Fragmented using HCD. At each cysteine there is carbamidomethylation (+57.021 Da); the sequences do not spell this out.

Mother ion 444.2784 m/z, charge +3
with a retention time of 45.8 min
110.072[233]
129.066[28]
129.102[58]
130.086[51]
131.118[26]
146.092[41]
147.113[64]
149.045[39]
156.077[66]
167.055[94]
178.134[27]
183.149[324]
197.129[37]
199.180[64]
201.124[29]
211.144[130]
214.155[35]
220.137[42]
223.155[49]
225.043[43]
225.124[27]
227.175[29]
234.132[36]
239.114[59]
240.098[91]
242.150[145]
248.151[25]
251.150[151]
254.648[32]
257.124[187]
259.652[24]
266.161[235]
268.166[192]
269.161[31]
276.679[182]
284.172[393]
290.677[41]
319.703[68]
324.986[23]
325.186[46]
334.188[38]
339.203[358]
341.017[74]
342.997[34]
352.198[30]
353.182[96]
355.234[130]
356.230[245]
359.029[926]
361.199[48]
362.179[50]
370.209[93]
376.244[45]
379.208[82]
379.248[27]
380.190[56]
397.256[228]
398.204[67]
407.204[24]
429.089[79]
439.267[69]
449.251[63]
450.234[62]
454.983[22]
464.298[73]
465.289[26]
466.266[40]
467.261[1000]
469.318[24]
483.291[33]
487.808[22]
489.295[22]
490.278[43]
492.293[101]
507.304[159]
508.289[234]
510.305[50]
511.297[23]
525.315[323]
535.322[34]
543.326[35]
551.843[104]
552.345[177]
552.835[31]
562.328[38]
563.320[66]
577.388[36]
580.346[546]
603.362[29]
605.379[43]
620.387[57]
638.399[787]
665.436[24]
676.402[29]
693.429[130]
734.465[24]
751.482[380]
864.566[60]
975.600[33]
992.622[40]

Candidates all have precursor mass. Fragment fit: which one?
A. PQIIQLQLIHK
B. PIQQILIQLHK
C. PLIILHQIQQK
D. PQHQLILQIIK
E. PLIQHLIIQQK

B

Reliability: 99%
Peak labels: 110.072 imm. H, 129.102 y1-H2O, 130.086 y1-NH3, 147.113 y1, 183.149 a2, 199.180 internal IL-CO, 211.144 b2, 214.155 internal IQ-CO, 223.155 internal LH-CO, 227.175 internal IL, 242.150 internal IQ, 251.150 internal LH, 254.648 y4-NH3 2+, 257.124 internal QQ, 266.161 y2-H2O, 284.172 y2, 319.703 y5 2+, 339.203 b3, 355.234 internal QIL, 370.209 internal IQQ, 376.244 y6 2+, 379.208 internal QLH, 379.248 y3-H2O, 397.256 y3, 439.267 a4, 449.251 b4-H2O, 450.234 b4-NH3, 467.261 b4, 483.291 internal IQQI, 492.293 internal IQLH, 507.304 y4-H2O, 508.289 y4-NH3, 525.315 y4, 563.320 b5-NH3, 580.346 b5, 638.399 y5, 665.436 a6, 676.402 b6-NH3, 693.429 b6, 751.482 y6, 864.566 y7, 975.600 y8-NH3, 992.622 y8